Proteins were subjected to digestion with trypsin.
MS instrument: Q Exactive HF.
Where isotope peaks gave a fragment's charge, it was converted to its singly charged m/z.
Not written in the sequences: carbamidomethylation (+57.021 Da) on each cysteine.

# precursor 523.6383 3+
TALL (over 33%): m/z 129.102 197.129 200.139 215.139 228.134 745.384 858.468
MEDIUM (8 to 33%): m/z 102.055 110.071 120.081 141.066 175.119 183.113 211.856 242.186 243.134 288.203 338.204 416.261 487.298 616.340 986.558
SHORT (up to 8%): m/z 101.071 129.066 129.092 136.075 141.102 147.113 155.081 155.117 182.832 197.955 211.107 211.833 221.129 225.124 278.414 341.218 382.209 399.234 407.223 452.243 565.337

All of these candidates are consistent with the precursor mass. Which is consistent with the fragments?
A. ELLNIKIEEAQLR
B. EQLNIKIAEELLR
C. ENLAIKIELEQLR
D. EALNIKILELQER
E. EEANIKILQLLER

Answer: A, ELLNIKIEEAQLR. Matched b and y ion counts: 9 for A, 2 for B, 3 for C, 1 for D and 1 for E.

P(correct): 0.99
Matched peaks: 215.139: a2 | 745.384: y6 | 228.134: int(LN) | 858.468: y7 | 200.139: int(LN-CO) | 102.055: a1 | 175.119: y1 | 616.340: y5 | 986.558: y8 | 487.298: y4 | 288.203: y2 | 338.204: b3-H2O | 242.186: int(IK) | 243.134: b2 | 416.261: y3 | 225.124: b2-H2O | 101.071: Q immonium | 565.337: b5-H2O | 399.234: y3-NH3 | 341.218: int(LLN)